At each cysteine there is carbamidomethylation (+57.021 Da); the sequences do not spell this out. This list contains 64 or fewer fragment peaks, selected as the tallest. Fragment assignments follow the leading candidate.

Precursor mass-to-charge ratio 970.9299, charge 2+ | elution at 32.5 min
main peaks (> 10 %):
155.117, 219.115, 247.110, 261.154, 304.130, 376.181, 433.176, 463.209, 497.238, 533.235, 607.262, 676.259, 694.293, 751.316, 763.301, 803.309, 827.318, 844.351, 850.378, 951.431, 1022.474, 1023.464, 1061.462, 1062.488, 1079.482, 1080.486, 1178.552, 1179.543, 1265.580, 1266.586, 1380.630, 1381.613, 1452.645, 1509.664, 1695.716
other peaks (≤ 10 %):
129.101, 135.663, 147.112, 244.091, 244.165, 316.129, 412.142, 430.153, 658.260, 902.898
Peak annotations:
129.10  y1-18
147.11  y1
219.12  a2
244.09  internal GEG
247.11  b2
261.15  y2
304.13  b3
376.18  y3
433.18  b4
463.21  y4
607.26  y6
658.26  b7-18
676.26  b7
694.29  y7
751.32  y8
763.30  b8
844.35  b9-18
850.38  y9
951.43  y10
1022.47  y11
1061.46  y12-18
1062.49  y12-17
1079.48  y12
1178.55  y13
1265.58  y14
1380.63  y15
Peptide call: M[+15.9949]VGEGADSVGATVGSGSSN[+0.9840]NK
Est. probability: 95%
Modified residues: oxidation on M1 and deamidation on N19; Elemental formula: C75H125N23O35S; Calculated monoisotopic mass: 1939.8429 Da; Precursor mass error: +1.2 ppm; Bond coverage: 17 of 20; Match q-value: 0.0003; Neutral mass: 1939.845 Da

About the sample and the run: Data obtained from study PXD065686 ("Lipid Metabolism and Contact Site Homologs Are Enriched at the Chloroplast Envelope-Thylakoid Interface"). The sample comes from Lathyrus oleraceus. Sample conditions: material: chloroplast membrane fraction; extract: sucrose gradient membrane fraction, in-gel tryptic digest. Proteins were proteolysed with trypsin. The instrument was Orbitrap Eclipse.